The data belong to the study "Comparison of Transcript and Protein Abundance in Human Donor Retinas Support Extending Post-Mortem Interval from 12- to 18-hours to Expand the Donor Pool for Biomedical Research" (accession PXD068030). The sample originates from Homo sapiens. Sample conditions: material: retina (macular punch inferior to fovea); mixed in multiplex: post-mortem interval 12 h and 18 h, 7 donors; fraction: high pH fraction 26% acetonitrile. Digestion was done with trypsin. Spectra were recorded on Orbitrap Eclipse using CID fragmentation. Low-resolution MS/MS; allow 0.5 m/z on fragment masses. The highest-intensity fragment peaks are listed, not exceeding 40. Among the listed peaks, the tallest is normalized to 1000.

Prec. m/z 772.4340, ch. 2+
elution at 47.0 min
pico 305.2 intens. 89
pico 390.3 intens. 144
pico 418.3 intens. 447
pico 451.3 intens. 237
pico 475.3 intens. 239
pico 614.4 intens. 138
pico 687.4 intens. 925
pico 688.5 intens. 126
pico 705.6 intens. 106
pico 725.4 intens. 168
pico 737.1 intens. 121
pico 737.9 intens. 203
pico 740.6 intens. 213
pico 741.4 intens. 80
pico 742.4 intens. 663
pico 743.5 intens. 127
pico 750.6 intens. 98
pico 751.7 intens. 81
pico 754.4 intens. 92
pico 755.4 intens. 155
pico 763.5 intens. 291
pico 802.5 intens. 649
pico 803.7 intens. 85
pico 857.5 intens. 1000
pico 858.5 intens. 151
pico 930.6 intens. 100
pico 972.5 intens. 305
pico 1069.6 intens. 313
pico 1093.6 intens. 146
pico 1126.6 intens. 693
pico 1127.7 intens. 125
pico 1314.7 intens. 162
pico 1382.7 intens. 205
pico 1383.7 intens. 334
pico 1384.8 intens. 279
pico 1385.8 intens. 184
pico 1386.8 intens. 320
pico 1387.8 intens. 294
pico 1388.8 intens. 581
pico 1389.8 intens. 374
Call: [+304.2071]-LGPN[+0.9840]DQYK[+304.2071]
Conf.: confident, 99%
PTMs: a TMTpro tag on the N-terminus, deamidation on N4 and a TMTpro tag on K8 | Calculated monoisotopic mass: 1542.8539 Da | Cleavages seen: 7 of 7 | Species: Homo sapiens | Neutral mass: 1542.853 Da | Order not fixed by the main ion series: none
Peak annotations:
857.5 y4
687.4 b4
1126.6 y7
742.4 y3
802.5 b5
418.3 b1
1069.6 y6
972.5 y5
763.5 parent-H2O++
475.3 b2
451.3 y1
725.4 y3-NH3
858.5 y4 isotope
1093.6 b7
390.3 a1
614.4 y2
743.5 y3 isotope
688.5 b4 isotope
1127.7 y7 isotope
930.6 b6
803.7 b5 isotope